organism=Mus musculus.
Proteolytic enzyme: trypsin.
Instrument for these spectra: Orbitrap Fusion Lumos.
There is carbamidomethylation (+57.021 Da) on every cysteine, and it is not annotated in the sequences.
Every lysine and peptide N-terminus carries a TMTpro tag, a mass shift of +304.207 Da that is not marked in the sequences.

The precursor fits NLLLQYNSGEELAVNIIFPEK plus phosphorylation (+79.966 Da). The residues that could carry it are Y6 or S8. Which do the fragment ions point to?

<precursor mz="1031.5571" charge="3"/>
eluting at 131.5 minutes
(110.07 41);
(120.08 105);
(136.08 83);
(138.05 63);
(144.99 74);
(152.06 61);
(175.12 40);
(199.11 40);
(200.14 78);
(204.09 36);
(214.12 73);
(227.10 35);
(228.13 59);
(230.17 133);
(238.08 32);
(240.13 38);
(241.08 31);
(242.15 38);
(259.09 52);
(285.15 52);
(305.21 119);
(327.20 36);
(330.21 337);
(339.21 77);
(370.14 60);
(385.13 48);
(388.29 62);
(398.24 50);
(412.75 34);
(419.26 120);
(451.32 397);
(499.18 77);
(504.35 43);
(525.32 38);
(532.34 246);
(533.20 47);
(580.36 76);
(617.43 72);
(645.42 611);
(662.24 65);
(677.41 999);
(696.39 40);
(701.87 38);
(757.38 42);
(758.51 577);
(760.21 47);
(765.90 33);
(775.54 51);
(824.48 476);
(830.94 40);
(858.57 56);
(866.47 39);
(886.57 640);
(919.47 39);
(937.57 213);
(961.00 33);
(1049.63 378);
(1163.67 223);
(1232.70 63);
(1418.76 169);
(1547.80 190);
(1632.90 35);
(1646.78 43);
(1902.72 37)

It sits on S8: NLLLQYNS(+79.97)GEELAVNIIFPEK. Ion evidence (b6 at 1049.63 and b7 at 1163.67) fits S8, not Y6.

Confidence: 0.99
Assigned peaks:
y1 +K	451.32
y2 +E	580.36
y3 +P	677.41
y3++	339.21
y4 +F	824.48
y4++	412.75
y5 +I	937.57
b1 +N	419.26
b2 +L	532.34
b3 +L	645.42
b4 +L	758.51
b5 +Q	886.57
b6 +Y	1049.63
b7 +N	1163.67
y3-H2O++	330.21
b8-H3PO4	1232.70
b10-H3PO4	1418.76
b11-H3PO4	1547.80
a2	504.35
a3	617.43
a5	858.57
int PE-CO	199.11
int NI-CO	200.14
int VN	214.12
int PE	227.10
int NI	228.13
int EE-H2O	241.08
int LQ	242.15
int EE	259.09
int AVN	285.15
int VNI	327.20
int LAVN	398.24
imm. F	120.08
imm. Y	136.08
intact tag	305.21